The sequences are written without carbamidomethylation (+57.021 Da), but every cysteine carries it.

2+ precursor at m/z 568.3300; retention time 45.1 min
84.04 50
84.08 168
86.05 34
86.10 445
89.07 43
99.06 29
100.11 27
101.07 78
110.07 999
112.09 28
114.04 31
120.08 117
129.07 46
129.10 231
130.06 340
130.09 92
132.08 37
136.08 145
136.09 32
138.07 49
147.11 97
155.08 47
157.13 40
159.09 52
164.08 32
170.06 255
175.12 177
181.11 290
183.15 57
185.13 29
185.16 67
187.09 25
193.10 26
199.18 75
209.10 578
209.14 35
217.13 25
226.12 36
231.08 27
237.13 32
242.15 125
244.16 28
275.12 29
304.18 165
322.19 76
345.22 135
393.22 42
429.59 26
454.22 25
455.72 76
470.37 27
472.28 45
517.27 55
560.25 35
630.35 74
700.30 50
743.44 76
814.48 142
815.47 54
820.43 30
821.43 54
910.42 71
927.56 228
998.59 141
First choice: HALALLGDAVR (high)
Error: -4.8 ppm
Bonds covered: 8 of 10
Protein match: Bifunctional protein PutA (putA, A0A0K2GCA8)
Position in protein: 182-192
Organism: Nitrospira moscoviensis
Order not shown by the fragments: G7-D8, A9-V10
Peaks accounted for:
m/z 86.10: immonium L/I
m/z 110.07: immonium H
m/z 112.09: immonium R-NH3
m/z 157.13: AL-CO internal
m/z 175.12: y1
m/z 181.11: a2
m/z 185.13: AL internal
m/z 209.10: b2
m/z 304.18: b3-H2O
m/z 322.19: b3
m/z 345.22: y3
m/z 393.22: b4
m/z 517.27: y5
m/z 630.35: y6
m/z 743.44: y7
m/z 814.48: y8
m/z 927.56: y9
m/z 998.59: y10

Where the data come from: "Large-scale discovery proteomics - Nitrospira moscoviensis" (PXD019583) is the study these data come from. Organism of origin: Nitrospira moscoviensis. Experimental condition: run type: fraction series; strain: M-1; genome: NZ_CP011801.1; material: cells; medium: NOB mineral salts medium with nitrite; setting: membrane bioreactor, steady state; extract: soluble protein fraction, high pH reversed-phase fractionated; fraction: high pH fraction 6. The proteins were cleaved with trypsin. MS instrument: Q Exactive.